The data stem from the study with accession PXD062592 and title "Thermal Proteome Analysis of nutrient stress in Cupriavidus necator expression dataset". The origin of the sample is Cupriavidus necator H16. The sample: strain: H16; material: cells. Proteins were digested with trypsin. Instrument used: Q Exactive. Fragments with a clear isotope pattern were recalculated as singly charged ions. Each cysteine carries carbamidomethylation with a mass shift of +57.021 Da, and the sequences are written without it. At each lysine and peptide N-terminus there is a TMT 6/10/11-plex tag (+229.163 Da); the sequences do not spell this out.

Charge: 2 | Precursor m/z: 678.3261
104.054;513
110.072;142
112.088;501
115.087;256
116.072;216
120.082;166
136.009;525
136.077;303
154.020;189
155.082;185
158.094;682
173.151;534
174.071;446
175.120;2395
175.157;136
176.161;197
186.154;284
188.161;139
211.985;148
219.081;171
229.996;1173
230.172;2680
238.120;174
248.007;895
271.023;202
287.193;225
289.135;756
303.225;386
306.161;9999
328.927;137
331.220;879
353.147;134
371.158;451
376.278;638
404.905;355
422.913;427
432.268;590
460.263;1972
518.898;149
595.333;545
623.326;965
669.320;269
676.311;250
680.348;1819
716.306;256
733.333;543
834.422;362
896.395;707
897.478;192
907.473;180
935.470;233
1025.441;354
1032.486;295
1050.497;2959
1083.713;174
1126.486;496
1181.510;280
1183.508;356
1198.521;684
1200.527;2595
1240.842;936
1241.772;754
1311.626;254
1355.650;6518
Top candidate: TEYGPGTDMR
Confidence: confident
Calculated monoisotopic mass: 1354.6390 Da
Error: -1.0 ppm
Protein: Copper resistance protein A, multi-copper oxidase (copA, Q0JZ57)
Protein's organism: Cupriavidus necator
Observed mass: 1354.638 Da
Residues the ladder does not order: P5-G6
Peak identities: {"104.05": "Imm-M", "112.09": "Imm-R-NH3", "136.08": "Imm-Y", "155.08": "int(GP)", "158.09": "y1-NH3", "175.12": "y1", "230.17": "whole tag", "289.14": "y2-NH3", "303.23": "a1", "306.16": "y2", "331.22": "b1", "371.16": "int(PGTD)", "432.27": "a2", "460.26": "b2", "595.33": "a3", "623.33": "b3", "669.32": "parent-H2O^2+", "676.31": "y6", "680.35": "b4", "716.31": "y7-NH3", "733.33": "y7", "834.42": "b6", "896.40": "y8", "907.47": "a7", "935.47": "b7", "1025.44": "y9", "1032.49": "b8-H2O", "1050.50": "b8", "1355.65": "parent"}